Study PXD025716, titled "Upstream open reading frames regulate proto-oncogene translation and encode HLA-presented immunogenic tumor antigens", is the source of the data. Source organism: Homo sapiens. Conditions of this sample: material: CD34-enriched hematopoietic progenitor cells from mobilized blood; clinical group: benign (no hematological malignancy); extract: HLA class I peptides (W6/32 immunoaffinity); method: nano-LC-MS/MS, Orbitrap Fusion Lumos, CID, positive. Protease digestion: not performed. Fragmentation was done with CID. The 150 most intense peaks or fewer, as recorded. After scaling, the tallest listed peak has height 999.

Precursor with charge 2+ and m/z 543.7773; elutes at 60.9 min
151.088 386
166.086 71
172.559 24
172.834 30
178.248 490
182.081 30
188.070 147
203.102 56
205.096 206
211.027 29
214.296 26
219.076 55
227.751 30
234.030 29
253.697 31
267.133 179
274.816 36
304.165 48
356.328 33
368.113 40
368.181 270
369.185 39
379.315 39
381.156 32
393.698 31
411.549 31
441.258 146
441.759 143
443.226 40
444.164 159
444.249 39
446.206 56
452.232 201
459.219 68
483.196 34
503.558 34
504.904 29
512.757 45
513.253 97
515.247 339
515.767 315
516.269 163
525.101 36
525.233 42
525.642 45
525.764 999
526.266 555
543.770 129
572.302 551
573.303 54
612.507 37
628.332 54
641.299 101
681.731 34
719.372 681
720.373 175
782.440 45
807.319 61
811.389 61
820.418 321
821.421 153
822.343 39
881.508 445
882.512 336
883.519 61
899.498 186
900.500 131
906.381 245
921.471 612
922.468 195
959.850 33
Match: KSNELFTTF
Chance of being right: 99%
Other candidates: none
Modified residues: none | Molecular formula: C50H75N11O16 | Calculated monoisotopic mass: 1085.5393 Da | Intensity explained: 37% | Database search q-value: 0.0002 | Source protein: Gamma-taxilin (TXLNG, Q9NUQ3) | Residues whose order the peaks leave open: K1-E4
Identified fragments:
166.086,y1
267.133,y2
368.181,y3
515.247,y4
628.332,y5
459.219,b4
572.302,b5
719.372,b6
820.418,b7
921.471,b8
452.232,b8-H2O++
369.185,y3 isotope
573.303,b5 isotope
720.373,b6 isotope
821.421,b7 isotope
922.468,b8 isotope